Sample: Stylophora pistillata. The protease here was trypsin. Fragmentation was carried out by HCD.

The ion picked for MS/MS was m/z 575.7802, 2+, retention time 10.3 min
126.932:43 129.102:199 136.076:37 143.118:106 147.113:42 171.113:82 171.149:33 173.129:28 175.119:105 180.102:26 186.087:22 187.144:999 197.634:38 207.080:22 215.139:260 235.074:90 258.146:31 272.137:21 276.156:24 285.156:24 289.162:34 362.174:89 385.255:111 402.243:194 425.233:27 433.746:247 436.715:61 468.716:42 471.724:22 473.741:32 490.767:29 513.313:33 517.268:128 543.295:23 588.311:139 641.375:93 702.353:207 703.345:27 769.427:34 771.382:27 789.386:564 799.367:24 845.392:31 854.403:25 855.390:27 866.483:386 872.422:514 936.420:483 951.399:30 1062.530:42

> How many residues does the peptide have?
It contains 10 residues.

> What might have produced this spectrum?
TIM(ox)SNADLNR - confident, 99%

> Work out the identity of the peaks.
187.14: a2 | 789.39: y7 | 872.42: y8-CH4SO | 936.42: y8 | 215.14: b2 | 702.35: y6 | 402.24: y3 | 588.31: y5 | 517.27: y4 | 175.12: y1 | 235.07: int M(ox)S | 362.17: b3 | 436.72: y8-CH4SO++ | 468.72: y8++ | 289.16: y2 | 771.38: y7-H2O | 207.08: int M(ox)S-CO | 186.09: int NA | 272.14: y2-NH3
Further peaks fit a co-eluting peptide: VANPQQQPLR, 2+, precursor 575.82. Ions: 171.11: b2 | 285.16: b3 | 385.26: y3 | 513.31: y4 | 641.38: y5 | 769.43: y6 | 866.48: y7